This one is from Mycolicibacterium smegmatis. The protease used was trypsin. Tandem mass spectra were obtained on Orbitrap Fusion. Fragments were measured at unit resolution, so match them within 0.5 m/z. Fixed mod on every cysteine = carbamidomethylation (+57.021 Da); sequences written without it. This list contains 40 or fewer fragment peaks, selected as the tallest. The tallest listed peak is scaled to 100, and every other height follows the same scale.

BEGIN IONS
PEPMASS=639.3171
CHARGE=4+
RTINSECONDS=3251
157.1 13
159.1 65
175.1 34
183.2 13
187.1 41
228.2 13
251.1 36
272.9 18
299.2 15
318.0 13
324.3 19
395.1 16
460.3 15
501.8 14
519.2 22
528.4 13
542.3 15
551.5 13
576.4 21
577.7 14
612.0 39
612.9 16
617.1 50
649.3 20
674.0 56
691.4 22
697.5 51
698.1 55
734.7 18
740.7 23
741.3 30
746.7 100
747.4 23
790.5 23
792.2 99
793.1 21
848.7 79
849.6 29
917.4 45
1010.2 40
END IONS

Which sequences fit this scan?
DAMFAGEHINTSEDRAVLHTALR
Confidence: 99%

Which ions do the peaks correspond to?
157.1  y1-18
159.1  a2
175.1  y1
187.1  b2
299.2  y5^2+
318.0  b3
460.3  y4
519.2  y9^2+ or b5-17
528.4  y14^3+
576.4  y10^2+
612.0  y16^3+
674.0  y18^3+
697.5  y19^3+
734.7  y13^2+
746.7  y20^3+
792.2  y14^2+
848.7  y15^2+
917.4  y16^2+
1010.2  y18^2+

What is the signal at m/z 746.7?
What appears at m/z 746.7 is y20^3+, namely the last 20 residues (FAGEHINTSEDRAVLHTALR), charge 3+.

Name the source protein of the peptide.
Glucose-6-phosphate isomerase (pgi, A0R3N9), residues 78 to 100.

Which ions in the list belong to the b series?
b2 and b3.

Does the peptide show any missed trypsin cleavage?
The chain stayed uncut after R15, which makes 1.